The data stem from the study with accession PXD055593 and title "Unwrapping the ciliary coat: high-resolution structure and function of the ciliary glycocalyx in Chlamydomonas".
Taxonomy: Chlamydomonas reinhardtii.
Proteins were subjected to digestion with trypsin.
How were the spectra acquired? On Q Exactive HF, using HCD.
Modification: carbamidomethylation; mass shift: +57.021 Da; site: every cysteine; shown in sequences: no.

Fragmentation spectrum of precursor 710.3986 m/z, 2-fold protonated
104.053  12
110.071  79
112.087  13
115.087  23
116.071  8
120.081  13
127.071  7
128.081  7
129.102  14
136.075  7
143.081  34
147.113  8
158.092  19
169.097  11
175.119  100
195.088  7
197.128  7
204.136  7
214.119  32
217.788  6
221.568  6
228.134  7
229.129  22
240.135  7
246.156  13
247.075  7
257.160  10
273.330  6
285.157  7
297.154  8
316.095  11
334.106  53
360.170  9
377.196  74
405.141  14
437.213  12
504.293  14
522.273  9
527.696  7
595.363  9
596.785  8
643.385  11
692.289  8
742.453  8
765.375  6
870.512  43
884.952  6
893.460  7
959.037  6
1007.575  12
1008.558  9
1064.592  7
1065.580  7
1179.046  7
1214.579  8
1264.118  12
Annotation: imm. H at 110.071; imm. R-NH3 at 112.087; a_2+ at 115.087; b_2+ at 143.081; y_1-NH3+ at 158.092; y_1+ at 175.119; GH internal at 195.088; b_3+ at 214.119; VQ internal at 228.134; a_4+ at 257.160; b_4+ at 285.157; y_9++ at 504.293; y_5+ at 643.385; y_6+ at 742.453; y_8+ at 870.512; y_9+ at 1007.575; y_10+ at 1064.592
ID: AAAAAGHGAVVQLQR
Assignment confidence: 99%
Modifications: none | Calculated mass: 1418.7742 Da | Precursor mass error: +5.9 ppm | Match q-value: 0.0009 | Observed mass: 1418.783 Da | Termini: one end was not made by the enzyme | Stretches of unproven order: G8-A9, V11-Q14